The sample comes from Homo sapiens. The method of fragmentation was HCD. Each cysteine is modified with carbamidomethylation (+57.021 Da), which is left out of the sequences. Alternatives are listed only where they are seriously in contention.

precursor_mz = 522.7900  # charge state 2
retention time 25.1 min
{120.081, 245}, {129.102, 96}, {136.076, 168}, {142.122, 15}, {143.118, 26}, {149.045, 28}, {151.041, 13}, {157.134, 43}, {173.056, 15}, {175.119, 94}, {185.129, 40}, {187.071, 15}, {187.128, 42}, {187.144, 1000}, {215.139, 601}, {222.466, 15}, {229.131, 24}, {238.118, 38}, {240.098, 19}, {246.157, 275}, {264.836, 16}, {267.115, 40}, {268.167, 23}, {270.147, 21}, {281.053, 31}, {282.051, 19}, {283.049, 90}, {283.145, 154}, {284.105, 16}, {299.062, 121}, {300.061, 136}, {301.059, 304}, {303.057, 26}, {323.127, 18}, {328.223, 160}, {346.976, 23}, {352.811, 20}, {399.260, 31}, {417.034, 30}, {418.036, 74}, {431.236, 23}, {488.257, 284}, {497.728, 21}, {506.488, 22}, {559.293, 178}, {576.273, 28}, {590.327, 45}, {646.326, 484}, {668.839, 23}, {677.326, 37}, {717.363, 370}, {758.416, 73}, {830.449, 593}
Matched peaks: 157.134 [internal LA-28]; 175.119 [y1]; 185.129 [internal LA]; 187.144 [a2]; 215.139 [b2]; 328.223 [b3]; 399.260 [b4]; 431.236 [y3]; 488.257 [y4]; 559.293 [y5]; 646.326 [y6]; 717.363 [y7]; 830.449 [y8]
Assignment: TILASAGQQR - fairly high, 90%
Modifications: none | Formula: C43H77N15O15 | Theoretical neutral mass: 1043.5724 Da | Cleavages seen: 7 of 9 | Organism: Homo sapiens | Neutral mass: 1043.565 Da